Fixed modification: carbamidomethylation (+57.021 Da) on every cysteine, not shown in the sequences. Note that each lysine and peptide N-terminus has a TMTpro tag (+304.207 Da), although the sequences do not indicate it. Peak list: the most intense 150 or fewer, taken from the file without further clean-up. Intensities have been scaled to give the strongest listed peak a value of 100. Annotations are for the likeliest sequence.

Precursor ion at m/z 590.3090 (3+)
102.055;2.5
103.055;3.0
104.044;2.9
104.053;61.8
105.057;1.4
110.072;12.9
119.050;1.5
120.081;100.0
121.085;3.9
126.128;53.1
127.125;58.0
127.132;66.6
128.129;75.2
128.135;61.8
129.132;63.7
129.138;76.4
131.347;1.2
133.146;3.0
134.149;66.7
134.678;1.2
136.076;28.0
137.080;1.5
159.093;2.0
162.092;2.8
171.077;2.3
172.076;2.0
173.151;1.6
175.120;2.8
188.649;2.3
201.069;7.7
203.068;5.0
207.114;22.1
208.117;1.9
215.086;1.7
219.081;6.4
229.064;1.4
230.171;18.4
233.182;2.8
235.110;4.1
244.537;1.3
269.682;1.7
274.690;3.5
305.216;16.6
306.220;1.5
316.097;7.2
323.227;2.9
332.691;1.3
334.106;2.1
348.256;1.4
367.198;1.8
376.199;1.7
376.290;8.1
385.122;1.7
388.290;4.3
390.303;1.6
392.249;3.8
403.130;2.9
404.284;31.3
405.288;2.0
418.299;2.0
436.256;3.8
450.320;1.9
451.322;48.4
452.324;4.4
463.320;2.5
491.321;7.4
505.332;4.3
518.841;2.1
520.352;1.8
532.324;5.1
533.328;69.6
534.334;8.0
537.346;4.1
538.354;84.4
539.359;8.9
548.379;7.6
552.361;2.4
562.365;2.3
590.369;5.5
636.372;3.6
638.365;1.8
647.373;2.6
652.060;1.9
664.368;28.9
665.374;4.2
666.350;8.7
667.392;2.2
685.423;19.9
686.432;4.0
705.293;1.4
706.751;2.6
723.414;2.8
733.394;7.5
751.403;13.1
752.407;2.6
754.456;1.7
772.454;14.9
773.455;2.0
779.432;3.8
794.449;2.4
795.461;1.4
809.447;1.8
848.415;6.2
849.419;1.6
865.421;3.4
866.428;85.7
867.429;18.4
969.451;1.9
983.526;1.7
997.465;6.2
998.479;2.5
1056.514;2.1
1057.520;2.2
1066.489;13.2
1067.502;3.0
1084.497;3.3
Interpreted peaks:
451.322	y1
538.354	y2
269.682	y2^2+
685.423	y3
772.454	y4
404.284	b1
533.328	b2
664.368	b3
751.403	b4
866.428	b5
997.465	b6
1084.497	b7
733.394	b4-18
848.415	b5-18
1066.489	b7-18
376.290	a1
505.332	a2
636.372	a3
201.069	MS-18 internal
203.068	SD internal
207.114	SF-28 internal
219.081	MS internal
235.110	SF internal
316.097	MSD-18 internal
334.106	MSD internal
102.055	E immonium
104.053	M immonium
120.081	F immonium
305.216	cleaved tag
126.128	tag reporter
127.125	tag reporter
127.132	tag reporter
128.129	tag reporter
128.135	tag reporter
129.132	tag reporter
129.138	tag reporter
133.146	tag reporter
134.149	tag reporter
105.057	M immonium isotope
121.085	F immonium isotope
208.117	SF-28 internal isotope
306.220	cleaved tag isotope
405.288	b1 isotope
452.324	y1 isotope
534.334	b2 isotope
539.359	y2 isotope
665.374	b3 isotope
686.432	y3 isotope
752.407	b4 isotope
773.455	y4 isotope
849.419	b5-18 isotope
867.429	b5 isotope
Best match: VEMSDMSFSK
ID confidence: very strong, 99%
Alternatives: none
Modifications: only the fixed ones; Formula: C64[13C]14H127N13[15N]4O24S2; Monoisotopic mass: 1767.9032 Da; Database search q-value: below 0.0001; From protein: Beta-2-microglobulin (B2m, P01887); Residues: 69-78; Organism: Mus musculus; Observed mass: 1767.905 Da; Stretches of unproven order: none

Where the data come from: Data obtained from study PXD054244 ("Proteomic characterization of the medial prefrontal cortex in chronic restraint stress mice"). organism=Mus musculus. Conditions of this sample: material: medial prefrontal cortex. The protease used was trypsin. The experiment used Orbitrap Fusion Lumos as its mass spectrometer.